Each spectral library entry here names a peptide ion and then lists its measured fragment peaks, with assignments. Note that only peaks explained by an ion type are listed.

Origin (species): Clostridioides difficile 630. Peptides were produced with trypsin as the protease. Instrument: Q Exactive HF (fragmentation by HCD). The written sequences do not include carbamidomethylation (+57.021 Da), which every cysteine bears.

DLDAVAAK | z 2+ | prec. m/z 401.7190
129.103: 270 y_1-H2O,
130.087: 136 y_1-NH3,
143.118: 104 internal-AV-CO,
147.113: 400 y_1,
159.077: 19 internal-DA-CO,
171.113: 36 internal-AV,
187.071: 63 internal-DA,
200.140: 31 y_2-H2O,
201.124: 1000 a_2,
218.150: 131 y_2,
229.119: 73 b_2,
242.151: 36 internal-AVA,
286.140: 131 internal-DAV,
289.187: 206 y_3,
344.146: 26 b_3,
357.177: 97 internal-DAVA,
388.257: 52 y_4,
459.293: 101 y_5,
556.312: 12 y_6-H2O,
574.320: 391 y_6
P(correct): 99%

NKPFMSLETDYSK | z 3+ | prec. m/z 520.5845
102.055: 197 imm. E,
104.053: 612 imm. M,
120.081: 628 imm. F,
129.103: 888 y_1-H2O,
130.087: 316 y_1-NH3,
136.076: 1000 imm. Y,
147.113: 470 y_1,
216.135: 110 y_2-H2O,
226.119: 201 b_2-NH3,
234.145: 563 y_2,
376.170: 205 internal-PFM,
397.209: 431 y_3,
470.240: 189 b_4-NH3,
487.268: 279 b_4,
613.283: 768 y_5,
618.314: 183 b_5,
687.329: 255 b_6-H2O,
705.337: 310 b_6,
724.320: 414 y_6-H2O,
742.330: 799 y_6,
855.412: 196 y_7,
942.448: 248 y_8
P(correct): 99%

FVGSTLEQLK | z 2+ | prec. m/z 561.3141
120.081: 1000 imm. F,
129.102: 32 y_1-H2O,
130.087: 21 y_1-NH3,
147.113: 35 y_1,
219.149: 742 a_2,
243.135: 21 internal-LE,
247.144: 126 b_2,
258.110: 18 internal-EQ,
260.198: 22 y_2,
304.166: 23 b_3,
359.194: 24 internal-GSTL,
370.245: 36 y_3-H2O,
388.255: 63 y_3,
499.288: 22 y_4-H2O,
517.298: 76 y_4,
630.381: 48 y_5,
731.434: 58 y_6,
818.465: 52 y_7,
857.472: 42 y_8-H2O,
875.483: 606 y_8,
974.556: 63 y_9
P(correct): 99%

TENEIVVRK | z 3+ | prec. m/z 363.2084
102.056: 190 imm. E,
129.102: 293 y_1-H2O,
130.087: 91 y_1-NH3,
147.113: 106 y_1,
203.103: 390 a_2,
213.087: 51 b_2-H2O,
216.098: 181 internal-EN-CO,
226.083: 222 internal-EN-H2O,
231.098: 221 b_2,
244.093: 290 internal-EN,
251.179: 63 y_4++,
256.177: 25 internal-VR,
286.190: 41 y_2-NH3,
303.213: 137 y_2,
327.130: 62 b_3-H2O,
345.143: 99 b_3,
355.126: 99 internal-ENE-H2O,
355.247: 62 internal-VVR,
357.177: 72 internal-NEI,
373.136: 64 internal-ENE,
385.254: 26 y_3-NH3,
402.283: 601 y_3,
429.264: 60 y_7++,
456.174: 51 b_4-H2O,
474.185: 141 b_4,
484.326: 53 y_4-NH3,
484.781: 79 y_8-H2O++,
485.276: 53 y_8-NH3++,
493.785: 26 y_8++,
501.351: 1000 y_4,
614.435: 393 y_5,
725.467: 29 y_6-H2O,
743.484: 121 y_6
P(correct): 99%

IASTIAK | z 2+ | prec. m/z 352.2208
129.103: 364 y_1-H2O,
130.087: 179 y_1-NH3,
147.113: 249 y_1,
157.134: 585 a_2,
185.129: 322 b_2,
187.144: 63 internal-TI-CO,
189.087: 69 internal-ST,
197.128: 21 internal-TI-H2O,
200.139: 106 y_2-H2O,
201.124: 68 y_2-NH3,
215.139: 87 internal-TI,
218.150: 552 y_2,
242.114: 244 internal-AST-H2O,
260.125: 88 internal-AST,
284.161: 232 internal-STI-H2O,
302.171: 108 internal-STI,
331.235: 169 y_3,
345.214: 66 a_4,
355.198: 192 b_4-H2O,
373.208: 191 b_4,
432.283: 92 y_4,
501.308: 23 y_5-H2O,
519.315: 633 y_5,
572.341: 140 y_6-H2O,
590.352: 1000 y_6
P(correct): 99%